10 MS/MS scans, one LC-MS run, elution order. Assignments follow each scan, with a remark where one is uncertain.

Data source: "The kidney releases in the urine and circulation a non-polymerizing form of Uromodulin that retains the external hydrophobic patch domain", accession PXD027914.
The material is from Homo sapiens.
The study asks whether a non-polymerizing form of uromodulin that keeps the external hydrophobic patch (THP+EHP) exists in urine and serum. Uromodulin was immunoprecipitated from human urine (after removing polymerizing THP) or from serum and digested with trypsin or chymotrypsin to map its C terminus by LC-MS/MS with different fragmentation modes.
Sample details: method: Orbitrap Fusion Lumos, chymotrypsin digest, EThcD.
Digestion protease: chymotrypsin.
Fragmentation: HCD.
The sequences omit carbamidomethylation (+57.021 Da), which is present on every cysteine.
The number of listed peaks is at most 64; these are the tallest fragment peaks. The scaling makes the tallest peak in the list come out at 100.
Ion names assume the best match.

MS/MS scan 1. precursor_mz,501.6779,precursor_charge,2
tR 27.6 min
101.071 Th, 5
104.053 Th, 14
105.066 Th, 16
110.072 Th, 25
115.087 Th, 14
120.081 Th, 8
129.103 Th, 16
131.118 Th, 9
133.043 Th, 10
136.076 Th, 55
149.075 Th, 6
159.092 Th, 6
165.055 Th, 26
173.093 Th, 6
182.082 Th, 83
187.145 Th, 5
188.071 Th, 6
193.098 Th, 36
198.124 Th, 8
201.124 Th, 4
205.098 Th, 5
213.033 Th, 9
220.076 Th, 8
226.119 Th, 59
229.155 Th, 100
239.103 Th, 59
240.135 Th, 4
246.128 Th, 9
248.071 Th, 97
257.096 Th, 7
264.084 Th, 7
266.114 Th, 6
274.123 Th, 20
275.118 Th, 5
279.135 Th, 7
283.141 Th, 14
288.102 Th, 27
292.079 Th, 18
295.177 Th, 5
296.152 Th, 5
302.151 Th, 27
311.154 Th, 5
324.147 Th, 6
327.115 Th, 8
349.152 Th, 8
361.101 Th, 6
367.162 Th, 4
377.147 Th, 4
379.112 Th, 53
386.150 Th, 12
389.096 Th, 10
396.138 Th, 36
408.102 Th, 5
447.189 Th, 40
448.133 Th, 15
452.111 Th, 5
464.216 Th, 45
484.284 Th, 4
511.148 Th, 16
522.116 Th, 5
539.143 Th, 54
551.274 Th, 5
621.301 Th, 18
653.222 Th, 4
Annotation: 182.082 y1 +Y, 239.103 y2 +G, 367.162 y3 +Q, 464.216 y4 +P, 248.071 b2 +SC, 379.112 b3 +M, 539.143 b4 +C, 349.152 y3-H2O, 447.189 y4-NH3, 361.101 b3-H2O, 220.076 a2, 511.148 a4, 198.124 internal-PQ-CO, 226.119 internal-PQ, 264.084 internal-CM-CO, 283.141 internal-PQG, 292.079 internal-CM, 386.150 internal-CPQ, 452.111 internal-CMC, 101.071 Imm-Q, 104.053 Imm-M, 133.043 Imm-C(cam), 136.076 Imm-Y
Plausible peptides: {"SCMCPQGY": "98%"}
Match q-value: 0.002
Precursor neutral mass: 1001.341 Da

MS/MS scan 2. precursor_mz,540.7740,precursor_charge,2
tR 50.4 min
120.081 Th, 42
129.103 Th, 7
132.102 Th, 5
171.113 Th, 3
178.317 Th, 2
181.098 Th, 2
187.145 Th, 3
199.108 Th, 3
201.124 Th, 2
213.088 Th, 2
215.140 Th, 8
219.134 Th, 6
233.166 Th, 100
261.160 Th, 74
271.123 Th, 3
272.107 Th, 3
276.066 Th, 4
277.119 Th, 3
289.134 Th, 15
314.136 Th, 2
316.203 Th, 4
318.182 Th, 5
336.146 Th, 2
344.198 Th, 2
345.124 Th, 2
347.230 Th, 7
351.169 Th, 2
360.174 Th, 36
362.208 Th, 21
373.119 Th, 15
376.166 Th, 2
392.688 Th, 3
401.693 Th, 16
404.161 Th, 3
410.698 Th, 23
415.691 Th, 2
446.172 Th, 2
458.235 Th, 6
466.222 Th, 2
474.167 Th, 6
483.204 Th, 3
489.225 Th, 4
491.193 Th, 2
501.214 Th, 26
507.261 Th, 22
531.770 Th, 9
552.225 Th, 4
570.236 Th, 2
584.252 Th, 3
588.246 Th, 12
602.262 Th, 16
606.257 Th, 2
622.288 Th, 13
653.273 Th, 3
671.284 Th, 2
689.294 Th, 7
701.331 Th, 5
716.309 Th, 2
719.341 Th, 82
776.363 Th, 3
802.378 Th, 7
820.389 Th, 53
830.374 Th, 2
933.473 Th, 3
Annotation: 132.102 y1 +L, 219.134 y2 +S, 347.230 y3 +K, 507.261 y4 +C, 622.288 y5 +D, 719.341 y6 +P, 360.174 y6^2+, 820.389 y7 +T, 410.698 y7^2+, 933.473 y8 +L, 261.160 b2 +FL, 362.208 b3 +T, 201.124 y2-H2O, 701.331 y6-H2O, 351.169 y6-H2O^2+, 802.378 y7-H2O, 401.693 y7-H2O^2+, 458.235 y8-H2O^2+, 344.198 b3-H2O, 716.309 b6-H2O, 466.222 b8-H2O^2+, 233.166 a2, 531.770 p-H2O^2+, 171.113 internal-TP-CO, 181.098 internal-TP-H2O, 187.145 internal-LT-CO, 199.108 internal-TP, 213.088 internal-PD, 215.140 internal-LT, 276.066 internal-DC, 289.134 internal-CK, 314.136 internal-TPD, 373.119 internal-PDC, 376.166 internal-CKS, 404.161 internal-DCK, 474.167 internal-TPDC, 491.193 internal-DCKS, 501.214 internal-PDCK, 588.246 internal-PDCKS, 120.081 Imm-F
Plausible peptides: {"FLTPDCKSL": "99%"}
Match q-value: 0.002
Precursor neutral mass: 1079.533 Da

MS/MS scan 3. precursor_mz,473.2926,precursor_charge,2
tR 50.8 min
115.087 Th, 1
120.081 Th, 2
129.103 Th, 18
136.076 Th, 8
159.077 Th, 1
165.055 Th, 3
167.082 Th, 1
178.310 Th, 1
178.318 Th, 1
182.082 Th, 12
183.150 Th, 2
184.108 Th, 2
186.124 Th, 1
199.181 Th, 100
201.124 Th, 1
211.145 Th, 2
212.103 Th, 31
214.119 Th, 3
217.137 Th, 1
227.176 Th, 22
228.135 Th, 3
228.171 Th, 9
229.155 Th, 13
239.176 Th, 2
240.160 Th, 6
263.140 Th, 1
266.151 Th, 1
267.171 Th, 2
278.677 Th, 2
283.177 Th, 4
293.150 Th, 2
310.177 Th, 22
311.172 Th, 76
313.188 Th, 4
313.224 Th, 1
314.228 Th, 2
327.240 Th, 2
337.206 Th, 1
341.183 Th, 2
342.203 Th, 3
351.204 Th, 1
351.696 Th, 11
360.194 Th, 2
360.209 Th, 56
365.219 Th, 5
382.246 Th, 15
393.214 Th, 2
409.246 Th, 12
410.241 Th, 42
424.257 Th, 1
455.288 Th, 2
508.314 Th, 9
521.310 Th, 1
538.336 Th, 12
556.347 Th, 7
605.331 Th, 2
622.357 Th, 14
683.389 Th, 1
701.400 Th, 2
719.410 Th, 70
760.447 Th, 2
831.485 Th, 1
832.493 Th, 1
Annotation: 182.082 y1 +Y, 310.177 y2 +K, 409.246 y3 +V, 508.314 y4 +V, 622.357 y5 +N, 719.410 y6 +P, 360.209 y6^2+, 832.493 y7 +I, 227.176 b2 +II, 293.150 y2-NH3, 605.331 y5-NH3, 351.696 y6-NH3^2+, 199.181 a2, 183.150 internal-IP-CO, 184.108 internal-PN-CO, 186.124 internal-NV-CO, 211.145 internal-IP, 212.103 internal-PN, 214.119 internal-NV, 228.171 internal-VK, 311.172 internal-PNV, 313.188 internal-NVV, 327.240 internal-VVK, 410.241 internal-PNVV, 424.257 internal-IPNV, 538.336 internal-PNVVK, 136.076 Imm-Y
Plausible peptides: {"IIPNVVKY": "99%"}
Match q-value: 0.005
Precursor neutral mass: 944.571 Da

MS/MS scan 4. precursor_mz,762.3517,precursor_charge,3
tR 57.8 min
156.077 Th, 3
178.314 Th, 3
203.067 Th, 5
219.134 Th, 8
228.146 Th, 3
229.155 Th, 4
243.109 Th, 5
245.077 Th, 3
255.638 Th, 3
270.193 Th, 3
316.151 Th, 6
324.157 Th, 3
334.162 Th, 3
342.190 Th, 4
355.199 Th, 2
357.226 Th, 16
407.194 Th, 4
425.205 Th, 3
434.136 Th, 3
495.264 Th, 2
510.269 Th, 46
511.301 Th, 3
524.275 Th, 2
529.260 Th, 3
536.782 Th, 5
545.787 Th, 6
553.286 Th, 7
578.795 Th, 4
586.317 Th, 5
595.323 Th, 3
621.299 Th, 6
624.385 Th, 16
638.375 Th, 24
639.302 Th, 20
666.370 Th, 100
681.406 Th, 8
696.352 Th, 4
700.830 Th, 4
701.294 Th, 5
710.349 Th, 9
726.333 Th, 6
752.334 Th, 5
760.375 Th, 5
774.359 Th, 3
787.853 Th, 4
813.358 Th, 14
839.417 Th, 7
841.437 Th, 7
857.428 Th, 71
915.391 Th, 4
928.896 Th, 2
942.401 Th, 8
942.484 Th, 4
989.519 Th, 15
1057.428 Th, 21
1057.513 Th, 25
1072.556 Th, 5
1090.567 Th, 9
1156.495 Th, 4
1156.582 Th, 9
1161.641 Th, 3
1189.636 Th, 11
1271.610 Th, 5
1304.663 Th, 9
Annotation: none made
Plausible peptides: unidentified
Precursor neutral mass: 2284.033 Da
A peptide near this m/z would explain some peaks: ARNPNLPPETVDSL, charge 2, m/z 761.90; its peaks: 219.134 y2, 228.146 b2, 334.162 y3, 342.190 b3, 553.286 b5, 666.370 b6, 760.375 y7, 857.428 y8, 989.519 b9, 1090.567 b10, 1189.636 b11, 1304.663 b12

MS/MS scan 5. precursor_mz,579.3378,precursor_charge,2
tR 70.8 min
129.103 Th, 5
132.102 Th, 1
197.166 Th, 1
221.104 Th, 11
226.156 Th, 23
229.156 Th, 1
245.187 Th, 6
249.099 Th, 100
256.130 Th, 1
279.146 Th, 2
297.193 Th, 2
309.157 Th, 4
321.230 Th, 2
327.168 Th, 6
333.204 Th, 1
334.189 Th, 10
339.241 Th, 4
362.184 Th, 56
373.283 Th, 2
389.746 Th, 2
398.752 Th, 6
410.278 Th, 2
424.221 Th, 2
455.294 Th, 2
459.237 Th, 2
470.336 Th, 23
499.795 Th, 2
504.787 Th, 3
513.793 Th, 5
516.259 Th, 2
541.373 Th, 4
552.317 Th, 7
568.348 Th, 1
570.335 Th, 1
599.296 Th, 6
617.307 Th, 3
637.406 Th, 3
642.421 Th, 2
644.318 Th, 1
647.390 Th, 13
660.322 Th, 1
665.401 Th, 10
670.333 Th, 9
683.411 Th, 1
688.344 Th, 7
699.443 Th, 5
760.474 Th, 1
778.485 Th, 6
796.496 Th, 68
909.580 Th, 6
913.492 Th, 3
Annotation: none made
Plausible peptides: no peptide assigned
Precursor neutral mass: 1156.661 Da

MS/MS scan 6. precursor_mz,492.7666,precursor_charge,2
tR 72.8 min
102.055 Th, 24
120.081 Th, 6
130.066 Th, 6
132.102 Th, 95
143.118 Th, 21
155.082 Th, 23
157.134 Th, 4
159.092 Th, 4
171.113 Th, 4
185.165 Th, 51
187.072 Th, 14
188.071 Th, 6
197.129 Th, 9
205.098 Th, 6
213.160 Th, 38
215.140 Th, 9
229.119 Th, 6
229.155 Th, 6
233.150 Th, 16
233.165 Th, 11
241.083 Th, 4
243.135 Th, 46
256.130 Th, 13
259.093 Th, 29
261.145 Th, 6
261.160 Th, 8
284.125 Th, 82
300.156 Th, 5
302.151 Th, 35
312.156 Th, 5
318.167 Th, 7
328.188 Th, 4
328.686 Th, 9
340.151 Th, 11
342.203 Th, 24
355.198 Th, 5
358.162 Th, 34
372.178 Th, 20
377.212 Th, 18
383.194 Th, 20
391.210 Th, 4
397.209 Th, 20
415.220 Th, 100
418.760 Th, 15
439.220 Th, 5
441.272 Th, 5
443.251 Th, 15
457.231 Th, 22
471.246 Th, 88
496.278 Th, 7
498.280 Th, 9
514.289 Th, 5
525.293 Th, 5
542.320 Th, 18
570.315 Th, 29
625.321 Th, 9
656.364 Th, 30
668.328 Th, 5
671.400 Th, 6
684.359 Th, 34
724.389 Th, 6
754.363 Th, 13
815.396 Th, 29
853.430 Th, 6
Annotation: 132.102 y1 +L, 261.145 y2 +E, 318.167 y3 +G, 415.220 y4 +P, 514.289 y5 +V, 213.160 b2 +VI, 342.203 b3 +E, 471.246 b4 +E, 570.315 b5 +V, 724.389 b7 +PG, 853.430 b8 +E, 243.135 y2-H2O, 300.156 y3-H2O, 397.209 y4-H2O, 496.278 y5-H2O, 625.321 y6-H2O, 754.363 y7-H2O, 185.165 a2, 443.251 a4, 542.320 a5, 155.082 internal-PG, 187.072 internal-GE, 197.129 internal-VP, 229.119 internal-EV, 241.083 internal-EE-H2O, 259.093 internal-EE, 284.125 internal-PGE, 340.151 internal-EEV-H2O, 358.162 internal-EEV, 372.178 internal-IEE, 383.194 internal-EVPG, 102.055 Imm-E
Plausible peptides: {"VIEEVPGEL": "98%"}
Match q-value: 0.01
Precursor neutral mass: 983.519 Da

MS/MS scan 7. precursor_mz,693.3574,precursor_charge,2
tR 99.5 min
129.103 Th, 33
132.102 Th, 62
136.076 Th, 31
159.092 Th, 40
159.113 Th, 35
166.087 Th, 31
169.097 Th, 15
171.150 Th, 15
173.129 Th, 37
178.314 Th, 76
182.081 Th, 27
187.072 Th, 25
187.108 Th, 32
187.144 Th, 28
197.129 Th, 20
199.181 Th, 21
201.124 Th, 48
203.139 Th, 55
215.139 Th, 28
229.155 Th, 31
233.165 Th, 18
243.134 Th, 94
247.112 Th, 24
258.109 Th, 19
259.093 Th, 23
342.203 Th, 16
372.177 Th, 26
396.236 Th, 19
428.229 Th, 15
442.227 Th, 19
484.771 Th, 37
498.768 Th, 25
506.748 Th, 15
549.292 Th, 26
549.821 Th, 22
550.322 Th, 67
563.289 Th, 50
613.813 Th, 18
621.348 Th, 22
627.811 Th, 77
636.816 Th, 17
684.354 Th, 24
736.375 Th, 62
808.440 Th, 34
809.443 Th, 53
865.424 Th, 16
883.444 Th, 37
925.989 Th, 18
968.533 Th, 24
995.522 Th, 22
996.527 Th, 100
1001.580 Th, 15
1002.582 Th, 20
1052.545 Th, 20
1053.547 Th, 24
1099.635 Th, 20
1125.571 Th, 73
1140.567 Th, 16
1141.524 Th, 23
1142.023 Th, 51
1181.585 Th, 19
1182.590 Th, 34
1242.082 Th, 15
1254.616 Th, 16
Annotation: 132.102 y1 +L, 396.236 b3 +(pyro)-QRK, 621.348 b5 +PQ, 736.375 b6 +D, 883.444 b7 +F, 442.227 b7^2+, 996.527 b8 +L, 498.768 b8^2+, 1125.571 b9 +E, 563.289 b9^2+, 1254.616 b10 +E, 627.811 b10^2+, 243.134 y2-H2O, 372.177 y3-H2O, 968.533 a8, 684.354 p-H2O^2+
Plausible peptides: {"(pyro)-QRKPQDFLEEL": "98%"}
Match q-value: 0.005
Precursor neutral mass: 1384.700 Da

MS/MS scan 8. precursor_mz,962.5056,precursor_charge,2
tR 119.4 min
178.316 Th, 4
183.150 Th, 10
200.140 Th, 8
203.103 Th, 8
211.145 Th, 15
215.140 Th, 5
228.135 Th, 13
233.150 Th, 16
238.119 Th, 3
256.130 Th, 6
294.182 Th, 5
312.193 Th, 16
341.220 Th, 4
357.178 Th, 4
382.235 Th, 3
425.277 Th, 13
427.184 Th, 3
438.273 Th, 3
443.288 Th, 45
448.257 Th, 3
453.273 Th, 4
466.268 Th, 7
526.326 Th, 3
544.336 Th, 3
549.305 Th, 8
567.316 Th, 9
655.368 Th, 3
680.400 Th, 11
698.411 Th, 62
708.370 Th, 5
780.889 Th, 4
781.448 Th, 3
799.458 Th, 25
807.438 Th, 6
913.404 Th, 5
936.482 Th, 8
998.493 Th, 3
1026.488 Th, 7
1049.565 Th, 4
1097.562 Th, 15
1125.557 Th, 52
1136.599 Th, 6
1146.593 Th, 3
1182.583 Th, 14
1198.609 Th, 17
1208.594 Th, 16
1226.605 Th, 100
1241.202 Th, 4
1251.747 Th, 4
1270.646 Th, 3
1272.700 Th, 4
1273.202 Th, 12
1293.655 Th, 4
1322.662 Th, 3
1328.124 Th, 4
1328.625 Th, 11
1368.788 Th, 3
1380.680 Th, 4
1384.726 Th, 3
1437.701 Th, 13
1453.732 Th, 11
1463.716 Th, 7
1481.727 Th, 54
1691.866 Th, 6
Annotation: 233.150 y2 +TL, 443.288 y4 +PL, 698.411 y7 +PTG, 799.458 y8 +T, 1368.788 y14, 427.184 b4, 913.404 b9, 1026.488 b10 +L, 1125.557 b11 +V, 1226.605 b12 +T, 1481.727 b15 +PTG, 1691.866 b17 +PL, 215.140 y2-H2O, 425.277 y4-H2O, 680.400 y7-H2O, 781.448 y8-H2O, 1208.594 b12-H2O, 1463.716 b15-H2O, 780.889 b16-H2O^2+, 998.493 a10, 1097.562 a11, 1198.609 a12, 1453.732 a15, 183.150 internal-PL-CO, 211.145 internal-PL, 238.119 internal-PTG-H2O, 256.130 internal-PTG, 294.182 internal-PLT-H2O, 312.193 internal-PLT, 357.178 internal-TPTG, 466.268 internal-PTGPL, 567.316 internal-PTGPLT
Plausible peptides: {"(pyro)-QSVEESGGRLVTPTGPLTL": "75%"}
Precursor neutral mass: 1922.997 Da

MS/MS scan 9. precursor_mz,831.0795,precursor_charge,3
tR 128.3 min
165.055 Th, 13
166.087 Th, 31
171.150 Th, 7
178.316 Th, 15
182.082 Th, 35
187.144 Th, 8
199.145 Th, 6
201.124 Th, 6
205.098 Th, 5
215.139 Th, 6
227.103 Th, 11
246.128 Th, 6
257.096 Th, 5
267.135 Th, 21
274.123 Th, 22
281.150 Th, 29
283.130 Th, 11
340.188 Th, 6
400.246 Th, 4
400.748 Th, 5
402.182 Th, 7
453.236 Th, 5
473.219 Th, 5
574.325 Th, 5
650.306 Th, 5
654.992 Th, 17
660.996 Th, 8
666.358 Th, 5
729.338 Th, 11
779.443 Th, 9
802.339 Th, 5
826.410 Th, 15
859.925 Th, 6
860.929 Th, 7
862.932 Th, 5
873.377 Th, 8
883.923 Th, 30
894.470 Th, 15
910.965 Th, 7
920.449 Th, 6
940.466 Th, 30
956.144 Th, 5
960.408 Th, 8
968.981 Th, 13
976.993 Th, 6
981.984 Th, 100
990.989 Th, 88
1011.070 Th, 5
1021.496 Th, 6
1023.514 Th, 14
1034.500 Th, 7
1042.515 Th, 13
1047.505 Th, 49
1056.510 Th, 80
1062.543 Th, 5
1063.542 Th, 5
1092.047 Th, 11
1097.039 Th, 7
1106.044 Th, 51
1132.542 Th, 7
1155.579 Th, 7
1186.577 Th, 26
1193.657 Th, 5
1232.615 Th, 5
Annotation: 182.082 y1 +Y, 281.150 y2 +V, 802.339 b7, 873.377 b8 +A, 960.408 b9 +S, 826.410 b15^2+, 883.923 b16^2+ +D, 940.466 b17^2+ +L, 990.989 b18^2+ +T, 1056.510 b19^2+ +M, 1106.044 b20^2+ +V, 1155.579 b21^2+ +V, 1186.577 y21-H2O^2+, 981.984 b18-H2O^2+, 1047.505 b19-H2O^2+, 1097.039 b20-H2O^2+, 171.150 internal-VV-CO, 187.144 internal-LT-CO, 199.145 internal-VV, 215.139 internal-LT
Plausible peptides: {"TGYVDEHASPRIPIDDLTMVVY": "90%"}
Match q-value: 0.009
Precursor neutral mass: 2490.217 Da

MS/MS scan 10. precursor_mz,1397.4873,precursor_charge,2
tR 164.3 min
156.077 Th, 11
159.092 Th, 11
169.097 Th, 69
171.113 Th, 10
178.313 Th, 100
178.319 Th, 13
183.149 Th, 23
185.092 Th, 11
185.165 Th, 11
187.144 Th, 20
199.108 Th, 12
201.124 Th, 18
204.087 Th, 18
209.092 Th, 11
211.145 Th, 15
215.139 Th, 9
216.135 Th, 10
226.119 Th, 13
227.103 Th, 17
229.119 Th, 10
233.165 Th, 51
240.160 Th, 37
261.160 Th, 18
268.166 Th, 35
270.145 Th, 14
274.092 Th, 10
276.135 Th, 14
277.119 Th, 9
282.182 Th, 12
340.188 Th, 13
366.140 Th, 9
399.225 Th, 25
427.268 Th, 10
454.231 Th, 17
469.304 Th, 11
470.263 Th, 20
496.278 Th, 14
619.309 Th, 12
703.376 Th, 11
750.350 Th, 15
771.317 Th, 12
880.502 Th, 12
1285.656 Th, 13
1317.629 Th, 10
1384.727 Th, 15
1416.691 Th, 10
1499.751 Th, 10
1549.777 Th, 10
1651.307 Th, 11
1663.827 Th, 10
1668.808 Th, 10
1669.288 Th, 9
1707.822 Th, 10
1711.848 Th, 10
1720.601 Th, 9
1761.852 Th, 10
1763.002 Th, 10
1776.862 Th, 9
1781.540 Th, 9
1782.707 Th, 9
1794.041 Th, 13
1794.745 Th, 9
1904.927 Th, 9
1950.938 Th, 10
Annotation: none made
Plausible peptides: none found
Precursor neutral mass: 2792.960 Da